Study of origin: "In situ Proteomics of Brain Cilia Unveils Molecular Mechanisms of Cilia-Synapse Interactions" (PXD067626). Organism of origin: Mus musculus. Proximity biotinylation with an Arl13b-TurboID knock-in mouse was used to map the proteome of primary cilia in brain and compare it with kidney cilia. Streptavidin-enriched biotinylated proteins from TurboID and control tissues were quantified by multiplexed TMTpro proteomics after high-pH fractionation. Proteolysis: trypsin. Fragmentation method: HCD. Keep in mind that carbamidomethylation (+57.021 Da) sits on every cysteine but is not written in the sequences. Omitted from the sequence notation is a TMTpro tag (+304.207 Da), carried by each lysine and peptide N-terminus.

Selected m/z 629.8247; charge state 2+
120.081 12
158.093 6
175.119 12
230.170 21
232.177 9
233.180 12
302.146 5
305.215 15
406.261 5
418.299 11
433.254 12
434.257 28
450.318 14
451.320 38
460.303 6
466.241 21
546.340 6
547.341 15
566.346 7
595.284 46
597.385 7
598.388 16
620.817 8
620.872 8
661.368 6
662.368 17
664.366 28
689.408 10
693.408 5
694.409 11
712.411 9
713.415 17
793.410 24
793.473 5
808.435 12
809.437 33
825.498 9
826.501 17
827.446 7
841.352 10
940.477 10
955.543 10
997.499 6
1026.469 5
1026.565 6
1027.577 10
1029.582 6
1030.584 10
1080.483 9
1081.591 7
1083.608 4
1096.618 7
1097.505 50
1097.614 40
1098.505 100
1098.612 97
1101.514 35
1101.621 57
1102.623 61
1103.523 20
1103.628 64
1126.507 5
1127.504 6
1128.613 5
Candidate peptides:
1. IMDEFGSR (secure)
PTMs: only the fixed ones; Theoretical neutral mass: 1257.6348 Da; Error: +0.0 ppm; Protein's organism: Mus musculus; Observed mass: 1257.635 Da; Peptide ends: one end was not made by the enzyme; Order taken from the database: M2-D3
Assignments: imm(F) = 120.08 | y1-NH3 = 158.09 | y1 = 175.12 | y3-NH3 = 302.15 | intact tag = 305.22 | b1 = 418.30 | y4 = 466.24 | y5 = 595.28 | precursor-H2O++ = 620.82 | b3 = 664.37 | b4 = 793.41 | y7 = 841.35 | b5 = 940.48 | b6 = 997.50